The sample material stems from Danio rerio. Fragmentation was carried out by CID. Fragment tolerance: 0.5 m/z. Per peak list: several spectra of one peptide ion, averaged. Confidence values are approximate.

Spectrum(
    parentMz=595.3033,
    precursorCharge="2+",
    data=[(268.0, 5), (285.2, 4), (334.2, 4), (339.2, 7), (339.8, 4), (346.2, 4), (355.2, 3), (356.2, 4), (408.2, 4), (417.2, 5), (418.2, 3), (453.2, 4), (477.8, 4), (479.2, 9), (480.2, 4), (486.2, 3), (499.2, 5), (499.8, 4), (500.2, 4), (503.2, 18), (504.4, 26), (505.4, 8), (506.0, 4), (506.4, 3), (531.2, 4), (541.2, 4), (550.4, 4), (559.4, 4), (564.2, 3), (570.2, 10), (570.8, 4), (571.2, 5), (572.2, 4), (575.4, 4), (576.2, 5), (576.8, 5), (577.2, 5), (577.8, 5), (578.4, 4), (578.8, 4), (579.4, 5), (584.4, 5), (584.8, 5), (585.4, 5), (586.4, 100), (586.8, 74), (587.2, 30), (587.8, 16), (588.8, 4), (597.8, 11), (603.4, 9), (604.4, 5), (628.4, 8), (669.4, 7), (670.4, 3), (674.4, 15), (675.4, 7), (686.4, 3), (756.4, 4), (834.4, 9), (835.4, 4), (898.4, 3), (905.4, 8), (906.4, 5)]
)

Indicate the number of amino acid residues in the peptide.
Its length is 12 residues.

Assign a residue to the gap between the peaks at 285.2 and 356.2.
The match is alanine (A): gap 71.0, residue mass 71.0.

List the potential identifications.
QGVAC(cam)AVSAAQK
Estimated confidence: 99%
Alternative assignments: none in contention

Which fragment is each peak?
y3 at 346.2 | y4 at 417.2 | y5 at 504.4 | y6 at 603.4 | y7 at 674.4 | y8 at 834.4 | y9 at 905.4 | y10²⁺ at 503.2 | b3 at 285.2 | b4 at 356.2 | b7 at 686.4 | y5-H2O at 486.2 | b4-NH3 at 339.2 | b5-NH3 at 499.2 | b6-NH3 at 570.2 | b8-NH3 at 756.4 | b10-NH3 at 898.4 | parent-H2O²⁺ at 586.4 | y5 isotope at 505.4 | y7 isotope at 675.4 | y8 isotope at 835.4 | y9 isotope at 906.4

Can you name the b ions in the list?
b3, b4 and b7.

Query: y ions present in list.
y3, y4, y5, y6, y7, y8, y9 and y10.

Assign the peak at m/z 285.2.
m/z 285.2 corresponds to b3, i.e. the first 3 residues (QGV), charge 1+.